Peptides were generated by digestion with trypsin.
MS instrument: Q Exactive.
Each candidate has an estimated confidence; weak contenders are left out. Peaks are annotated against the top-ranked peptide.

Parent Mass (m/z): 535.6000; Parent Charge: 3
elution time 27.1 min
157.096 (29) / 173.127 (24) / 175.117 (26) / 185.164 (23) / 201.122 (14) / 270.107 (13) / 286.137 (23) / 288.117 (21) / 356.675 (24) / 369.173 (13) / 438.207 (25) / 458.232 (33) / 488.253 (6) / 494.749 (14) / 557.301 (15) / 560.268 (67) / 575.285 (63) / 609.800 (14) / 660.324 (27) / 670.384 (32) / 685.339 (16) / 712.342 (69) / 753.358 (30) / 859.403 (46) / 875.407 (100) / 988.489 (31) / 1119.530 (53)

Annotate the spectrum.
[(175.117, "y1"), (488.253, "y4"), (575.285, "y5"), (712.342, "y6"), (356.675, "y6++"), (875.407, "y7"), (438.207, "y7++"), (988.489, "y8"), (494.749, "y8++"), (1119.530, "y9"), (560.268, "y9++"), (609.800, "y10++"), (660.324, "y11++"), (753.358, "y13++"), (157.096, "b2"), (286.137, "b3"), (369.173, "b4-H2O"), (173.127, "internal TV-CO"), (201.122, "internal TV"), (270.107, "internal GET-H2O"), (288.117, "internal GET")]

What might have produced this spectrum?
VGETVMIYHSQANR
Certainty: very high
Runners-up: -

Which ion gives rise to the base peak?
The peak at m/z 875.407 is y7: the last 7 residues (YHSQANR), charge 1+.

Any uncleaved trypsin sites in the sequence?
No missed cleavages.

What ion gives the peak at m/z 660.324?
Assignment for m/z 660.324: y11++, i.e. the last 11 residues (TVMIYHSQANR), charge 2+.